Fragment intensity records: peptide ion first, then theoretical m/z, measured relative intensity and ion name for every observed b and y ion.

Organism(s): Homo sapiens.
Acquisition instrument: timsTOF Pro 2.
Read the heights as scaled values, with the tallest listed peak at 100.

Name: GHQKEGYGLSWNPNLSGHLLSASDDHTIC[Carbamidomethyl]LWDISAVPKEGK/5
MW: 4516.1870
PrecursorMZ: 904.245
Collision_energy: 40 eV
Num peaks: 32
323.146 19 b3
333.177 23 y3
464.777 19 y9²⁺
485.741 10 b9²⁺
529.257 45 b10²⁺
558.325 51 y5
580.284 70 b5
615.330 9 y11²⁺
622.296 50 b11²⁺
637.305 17 b6
657.393 31 y6
679.318 84 b12²⁺
728.430 10 y7
784.866 46 b14²⁺
800.369 25 b7
815.462 100 y8
884.924 20 b16²⁺
913.434 32 b17²⁺
928.546 9 y9
1138.564 20 b21²⁺
1165.060 25 y21²⁺
1174.083 58 b22²⁺
1221.602 18 y22²⁺
1229.652 9 y11
1243.585 12 b11
1278.144 49 y23²⁺
1332.625 10 b25²⁺
1357.628 31 b12
1418.700 41 y26²⁺
1502.767 9 y13
1508.221 9 b28²⁺
1580.790 10 y29²⁺

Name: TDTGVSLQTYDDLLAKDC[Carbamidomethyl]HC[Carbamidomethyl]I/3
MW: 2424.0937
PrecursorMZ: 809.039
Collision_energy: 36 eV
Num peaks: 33
217.082 44 b2
292.133 53 y2
375.151 77 b4
416.676 29 y6²⁺
429.191 12 y3
452.194 27 y7²⁺
474.219 46 b5
508.736 44 y8²⁺
561.251 24 b6
565.278 48 y9²⁺
589.222 37 y4
622.792 24 y10²⁺
674.336 28 b7
680.305 100 y11²⁺
704.249 99 y5
761.837 36 y12²⁺
812.361 84 y13²⁺
832.344 12 y6
876.390 23 y14²⁺
903.381 11 y7
932.932 45 y15²⁺
976.448 50 y16²⁺
1016.465 12 y8
1025.982 38 y17²⁺
1054.493 27 y18²⁺
1105.017 12 y19²⁺
1147.507 14 b20²⁺
1162.530 23 y20²⁺
1244.576 33 y10
1296.559 22 b12
1359.603 35 y11
1409.643 12 b13
1522.667 24 y12

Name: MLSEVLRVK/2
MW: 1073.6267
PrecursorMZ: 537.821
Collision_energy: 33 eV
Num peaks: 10
245.132 15 b2
332.164 21 b3
402.282 4 y3
461.206 15 b4
515.366 9 y4
614.435 40 y5
743.477 19 y6
829.460 12 b7
830.509 100 y7
943.594 30 y8

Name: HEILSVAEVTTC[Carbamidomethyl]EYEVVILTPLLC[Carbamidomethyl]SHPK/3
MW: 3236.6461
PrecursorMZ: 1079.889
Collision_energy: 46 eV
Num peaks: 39
267.109 49 b2
371.189 8 y6²⁺
380.193 20 b3
381.224 41 y3
468.257 16 y4
476.258 18 y8²⁺
493.277 43 b4
526.781 40 y9²⁺
540.290 8 b10²⁺
580.309 39 b5
583.324 35 y10²⁺
628.287 49 y5
639.866 30 y11²⁺
670.829 9 b12²⁺
679.377 8 b6
689.400 9 y12²⁺
735.351 27 b13²⁺
741.371 8 y6
750.414 8 b7
803.455 16 y14²⁺
816.882 73 b14²⁺
854.455 25 y7
879.457 51 b8
881.404 20 b15²⁺
884.987 20 y15²⁺
930.938 75 b16²⁺
951.508 100 y8
978.525 10 b9
1029.524 22 y17²⁺
1037.014 59 b18²⁺
1052.556 36 y9
1079.573 18 b10
1080.047 48 y18²⁺
1093.556 35 b19²⁺
1165.640 25 y10
1180.621 9 b11
1278.724 17 y11
1377.792 18 y12
1632.757 8 b14